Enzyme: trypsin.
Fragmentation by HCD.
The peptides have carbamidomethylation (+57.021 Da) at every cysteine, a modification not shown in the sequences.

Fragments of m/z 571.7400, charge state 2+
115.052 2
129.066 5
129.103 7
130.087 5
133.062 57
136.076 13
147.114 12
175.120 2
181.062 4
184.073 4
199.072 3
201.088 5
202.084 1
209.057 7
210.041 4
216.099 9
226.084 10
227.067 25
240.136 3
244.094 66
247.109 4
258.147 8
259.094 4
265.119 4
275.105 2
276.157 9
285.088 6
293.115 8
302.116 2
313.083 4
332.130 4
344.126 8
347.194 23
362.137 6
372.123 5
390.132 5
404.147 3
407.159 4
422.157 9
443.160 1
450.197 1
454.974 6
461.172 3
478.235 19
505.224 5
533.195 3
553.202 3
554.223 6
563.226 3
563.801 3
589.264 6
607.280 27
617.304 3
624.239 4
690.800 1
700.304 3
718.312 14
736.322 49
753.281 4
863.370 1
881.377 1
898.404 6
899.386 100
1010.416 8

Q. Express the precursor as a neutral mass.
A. 1141.465 Da, calculated as (m/z − 1.00728) × 2.

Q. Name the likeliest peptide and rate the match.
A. DQYEQ[Deamidated]MAEK, 0.99

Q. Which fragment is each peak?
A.
147.114,y1
276.157,y2
347.194,y3
478.235,y4
607.280,y5
736.322,y6
899.386,y7
450.197,y7^2
244.094,b2
407.159,b3
129.103,y1-H2O
130.087,y1-NH3
258.147,y2-H2O
589.264,y5-H2O
718.312,y6-H2O
881.377,y7-H2O
1010.416,y8-NH3
505.224,y8-H2O^2
226.084,b2-H2O
227.067,b2-NH3
390.132,b3-NH3
216.099,a2
563.226,precursor-NH3^2
201.088,internal-AE
259.094,internal-EQ[Deamidated]
265.119,internal-YE-CO
275.105,internal-YE-H2O
293.115,internal-YE
332.130,internal-Q[Deamidated]MA
404.147,internal-YEQ[Deamidated]-H2O
422.157,internal-YEQ[Deamidated]
461.172,internal-EQ[Deamidated]MA
553.202,internal-YEQ[Deamidated]M
136.076,imm(Y)

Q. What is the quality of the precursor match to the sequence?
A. Calc. m/z 571.7372, error +5.0 ppm.